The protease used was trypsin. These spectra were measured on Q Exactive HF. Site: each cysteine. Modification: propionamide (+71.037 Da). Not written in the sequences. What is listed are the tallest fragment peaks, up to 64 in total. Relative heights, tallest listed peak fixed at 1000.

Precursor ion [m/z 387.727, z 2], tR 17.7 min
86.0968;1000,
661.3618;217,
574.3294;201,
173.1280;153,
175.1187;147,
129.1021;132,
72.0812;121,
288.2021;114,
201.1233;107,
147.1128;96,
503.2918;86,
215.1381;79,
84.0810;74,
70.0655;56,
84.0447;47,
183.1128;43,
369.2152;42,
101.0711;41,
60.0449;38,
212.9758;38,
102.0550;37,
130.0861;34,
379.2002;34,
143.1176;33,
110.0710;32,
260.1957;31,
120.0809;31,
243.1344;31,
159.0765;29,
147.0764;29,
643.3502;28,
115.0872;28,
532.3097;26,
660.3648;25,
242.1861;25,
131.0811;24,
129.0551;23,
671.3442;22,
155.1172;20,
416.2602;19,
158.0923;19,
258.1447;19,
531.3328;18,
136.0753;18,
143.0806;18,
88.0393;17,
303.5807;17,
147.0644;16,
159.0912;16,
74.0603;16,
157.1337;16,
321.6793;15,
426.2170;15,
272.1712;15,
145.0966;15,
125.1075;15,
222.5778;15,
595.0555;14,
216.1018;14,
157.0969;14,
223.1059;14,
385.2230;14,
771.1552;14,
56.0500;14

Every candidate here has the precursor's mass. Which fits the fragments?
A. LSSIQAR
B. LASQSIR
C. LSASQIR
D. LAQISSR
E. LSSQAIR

C

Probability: 0.99
Ion assignments: 175.1187 (y1) | 288.2021 (y2) | 416.2602 (y3) | 503.2918 (y4) | 574.3294 (y5) | 661.3618 (y6) | 201.1233 (b2) | 158.0923 (y1-NH3) | 643.3502 (y6-H2O) | 183.1128 (b2-H2O) | 173.1280 (a2) | 131.0811 (int(SA-CO)) | 159.0765 (int(SA)) | 60.0449 (Imm-S) | 84.0447 (Imm-Q-NH3) | 86.0968 (Imm-L/I) | 101.0711 (Imm-Q)